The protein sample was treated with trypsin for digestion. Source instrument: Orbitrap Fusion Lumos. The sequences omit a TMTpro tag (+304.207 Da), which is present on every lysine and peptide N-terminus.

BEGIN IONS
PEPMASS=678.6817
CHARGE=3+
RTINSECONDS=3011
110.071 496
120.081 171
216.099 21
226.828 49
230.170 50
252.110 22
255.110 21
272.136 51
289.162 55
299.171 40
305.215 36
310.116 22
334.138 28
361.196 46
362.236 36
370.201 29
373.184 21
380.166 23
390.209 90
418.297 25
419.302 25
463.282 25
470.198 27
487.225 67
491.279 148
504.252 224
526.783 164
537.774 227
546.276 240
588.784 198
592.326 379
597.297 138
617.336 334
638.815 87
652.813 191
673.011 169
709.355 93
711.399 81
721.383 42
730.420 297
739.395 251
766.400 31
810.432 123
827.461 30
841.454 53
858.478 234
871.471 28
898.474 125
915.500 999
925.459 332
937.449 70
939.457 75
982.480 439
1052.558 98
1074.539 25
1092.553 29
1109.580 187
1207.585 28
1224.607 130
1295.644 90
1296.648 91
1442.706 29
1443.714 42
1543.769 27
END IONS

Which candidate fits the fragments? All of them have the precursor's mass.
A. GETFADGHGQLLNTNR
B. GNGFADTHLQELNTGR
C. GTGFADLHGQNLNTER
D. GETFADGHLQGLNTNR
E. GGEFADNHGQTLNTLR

Best fit: A
Tally of matched b and y ions: 24 for A, 1 for B, 3 for C, 20 for D and 2 for E.

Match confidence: high, 99%
Identified fragments: 915.500 = y8, 110.071 = Imm-H, 982.480 = b7, 592.326 = b3, 617.336 = y5, 925.459 = b6, 730.420 = y6, 739.395 = b4, 858.478 = y7, 504.252 = y4, 588.784 = b9²⁺, 652.813 = b10²⁺, 1109.580 = y10, 120.081 = Imm-F, 673.011 = p-NH3³⁺, 526.783 = y9²⁺, 491.279 = b2, 1224.607 = y11, 898.474 = y8-NH3, 810.432 = b5, 1052.558 = y9, 709.355 = b11²⁺, 1296.648 = y12 iso1, 390.209 = y3, 1295.644 = y12, 711.399 = a4, 487.225 = y4-NH3, 289.162 = y2, 841.454 = y7-NH3, 272.136 = y2-NH3, 1443.714 = y13 iso1, 721.383 = b4-H2O, 299.171 = internal-GQL, 362.236 = b1, 305.215 = intact tag, 1092.553 = y10-NH3, 1442.706 = y13, 334.138 = internal-FAD, 1207.585 = y11-NH3, 1543.769 = y14, 463.282 = a2, 380.166 = internal-GHGQ, 310.116 = internal-DGH, 252.110 = internal-GHG, 373.184 = y3-NH3, 216.099 = internal-NT